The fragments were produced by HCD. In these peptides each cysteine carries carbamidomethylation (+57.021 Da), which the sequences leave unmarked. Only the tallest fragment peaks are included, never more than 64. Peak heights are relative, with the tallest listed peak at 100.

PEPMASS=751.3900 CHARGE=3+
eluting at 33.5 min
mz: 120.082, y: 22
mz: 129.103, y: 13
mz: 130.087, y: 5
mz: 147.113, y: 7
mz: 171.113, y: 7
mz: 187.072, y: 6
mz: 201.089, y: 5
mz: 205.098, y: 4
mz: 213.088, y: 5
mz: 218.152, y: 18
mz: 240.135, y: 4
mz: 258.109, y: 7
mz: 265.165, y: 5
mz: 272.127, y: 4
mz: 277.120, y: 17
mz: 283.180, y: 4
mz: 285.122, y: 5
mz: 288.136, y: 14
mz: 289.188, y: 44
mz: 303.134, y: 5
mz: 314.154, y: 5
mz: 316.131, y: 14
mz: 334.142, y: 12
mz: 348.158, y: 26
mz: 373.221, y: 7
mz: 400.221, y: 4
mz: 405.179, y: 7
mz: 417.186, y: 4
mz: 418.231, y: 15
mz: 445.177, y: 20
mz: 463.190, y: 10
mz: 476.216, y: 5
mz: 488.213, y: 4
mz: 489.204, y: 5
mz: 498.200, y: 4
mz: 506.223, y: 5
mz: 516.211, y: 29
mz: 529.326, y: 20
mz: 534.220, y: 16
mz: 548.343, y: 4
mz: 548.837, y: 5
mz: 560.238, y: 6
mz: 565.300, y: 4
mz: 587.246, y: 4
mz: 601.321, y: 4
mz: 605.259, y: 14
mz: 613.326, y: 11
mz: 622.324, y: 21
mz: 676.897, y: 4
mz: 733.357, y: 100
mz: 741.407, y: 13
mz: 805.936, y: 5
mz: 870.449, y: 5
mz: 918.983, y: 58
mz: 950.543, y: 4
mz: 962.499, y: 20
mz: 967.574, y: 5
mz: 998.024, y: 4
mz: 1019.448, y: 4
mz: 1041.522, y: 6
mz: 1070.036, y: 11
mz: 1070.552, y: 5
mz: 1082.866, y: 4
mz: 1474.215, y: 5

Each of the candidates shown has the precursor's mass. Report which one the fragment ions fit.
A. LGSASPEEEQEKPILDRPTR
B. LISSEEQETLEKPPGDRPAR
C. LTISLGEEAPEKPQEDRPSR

The answer is LGSASPEEEQEKPILDRPTR, option A. Ion types: b and y; matched: 15 for A, 1 for B and 1 for C.

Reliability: confident, 99%
Identified fragments: 373.221: y3 +PTR | 529.326: y4 +R | 265.165: y4 2+ | 967.574: y8 | 548.343: y9 2+ +K | 676.897: y11 2+ +QE | 741.407: y12 2+ +E | 805.936: y13 2+ +E | 870.449: y14 2+ +E | 918.983: y15 2+ +P | 962.499: y16 2+ +S | 998.024: y17 2+ +A | 1041.522: y18 2+ +S | 1070.036: y19 2+ +G | 171.113: b2 +LG | 950.543: y8-NH3 | 240.135: b3-H2O | 303.134: internal-GSAS